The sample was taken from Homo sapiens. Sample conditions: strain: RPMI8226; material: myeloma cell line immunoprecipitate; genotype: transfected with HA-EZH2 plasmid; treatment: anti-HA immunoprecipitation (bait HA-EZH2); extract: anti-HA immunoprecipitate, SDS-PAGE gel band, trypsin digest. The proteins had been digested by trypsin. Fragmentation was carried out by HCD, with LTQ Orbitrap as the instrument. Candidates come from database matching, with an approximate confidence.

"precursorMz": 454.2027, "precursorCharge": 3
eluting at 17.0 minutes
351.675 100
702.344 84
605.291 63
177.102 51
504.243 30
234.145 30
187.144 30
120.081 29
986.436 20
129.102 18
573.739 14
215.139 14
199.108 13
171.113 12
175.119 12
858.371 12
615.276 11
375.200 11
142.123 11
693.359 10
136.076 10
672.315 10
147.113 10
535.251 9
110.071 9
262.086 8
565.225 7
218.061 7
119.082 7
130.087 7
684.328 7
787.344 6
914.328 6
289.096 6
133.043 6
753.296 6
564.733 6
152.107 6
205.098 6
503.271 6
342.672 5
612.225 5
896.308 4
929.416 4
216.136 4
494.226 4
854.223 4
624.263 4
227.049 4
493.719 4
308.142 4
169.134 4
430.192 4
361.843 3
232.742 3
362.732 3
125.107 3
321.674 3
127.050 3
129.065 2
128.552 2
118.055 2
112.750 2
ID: LTC[+57.0215]GAADHWDSK
Conf.: 0.99
Modifications: carbamidomethylation on C3 | Formula: C57H85N17O20S | Precursor error: -1.1 ppm | Bond coverage: 10 of 11 | From protein: Histone-lysine N-methyltransferase EZH2 (EZH2, Q15910) | Organism: Homo sapiens | Neutral mass: 1359.586 Da | Stretches of unproven order: W9-D10
Labelled peaks: y1 (147.113) | y2 (234.145) | y4 (535.251) | y5 (672.315) | y6 (787.344) | y7 (858.371) | y8 (929.416) | y9 (986.436) | y9^2+ (493.719) | y10^2+ (573.739) | y11^2+ (624.263) | b2 (215.139) | y1-18 (129.102) | y1-17 (130.087) | y2-18 (216.136) | y10-18^2+ (564.733) | y10-17^2+ (565.225) | a2 (187.144) | internal C[+57.0215]GA (289.096) | immonium H (110.071) | immonium C(cam) (133.043) | y9^2+ 13C (494.226)